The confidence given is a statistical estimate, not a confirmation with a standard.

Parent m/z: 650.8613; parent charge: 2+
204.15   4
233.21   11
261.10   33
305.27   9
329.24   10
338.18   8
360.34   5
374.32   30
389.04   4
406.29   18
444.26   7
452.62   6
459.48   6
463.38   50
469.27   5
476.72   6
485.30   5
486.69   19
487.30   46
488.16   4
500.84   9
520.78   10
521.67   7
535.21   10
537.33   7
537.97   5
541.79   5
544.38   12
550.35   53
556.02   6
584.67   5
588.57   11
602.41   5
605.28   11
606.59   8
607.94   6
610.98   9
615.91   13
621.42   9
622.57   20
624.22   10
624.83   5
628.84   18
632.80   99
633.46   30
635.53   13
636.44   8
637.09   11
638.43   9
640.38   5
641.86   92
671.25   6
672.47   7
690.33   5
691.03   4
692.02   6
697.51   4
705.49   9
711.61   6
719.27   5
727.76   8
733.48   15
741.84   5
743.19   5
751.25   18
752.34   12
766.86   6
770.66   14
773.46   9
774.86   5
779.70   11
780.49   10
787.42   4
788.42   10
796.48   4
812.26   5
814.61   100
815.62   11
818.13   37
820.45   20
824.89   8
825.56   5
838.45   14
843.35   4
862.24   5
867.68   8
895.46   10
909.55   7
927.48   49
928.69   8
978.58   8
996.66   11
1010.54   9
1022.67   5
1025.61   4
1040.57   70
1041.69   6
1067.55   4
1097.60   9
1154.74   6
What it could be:
#1 LFILYTSGTTGK, 0.99
Formula: C61H97N13O18
Error: +0.5 ppm
Explained intensity: 52%
Bonds covered: 9 of 11
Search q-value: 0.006
Marked peaks:
ion	m/z
y2	204.15
a2	233.21
b2	261.10
y3	305.27
b3	374.32
y4	406.29
a4	459.48
y5	463.38
b4-H2O	469.27
b4	487.30
b4 13C	488.16
y10(2+)	520.78
y6	550.35
precursor-H2O(2+)	641.86
b6-H2O	733.48
b6	751.25
y8-H2O	796.48
y8	814.61
y8 13C	815.62
b7-H2O	820.45
b7	838.45
b8	895.46
y9-H2O	909.55
y9	927.48
b9-H2O	978.58
b9	996.66
y10-H2O	1022.67
y10	1040.57
y10 13C	1041.69
b10	1097.60
b11	1154.74

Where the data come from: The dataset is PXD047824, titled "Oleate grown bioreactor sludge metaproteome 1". Digested with trypsin. Peptide fragmentation: CID. Fragments were measured at unit resolution, so match them within 0.5 m/z.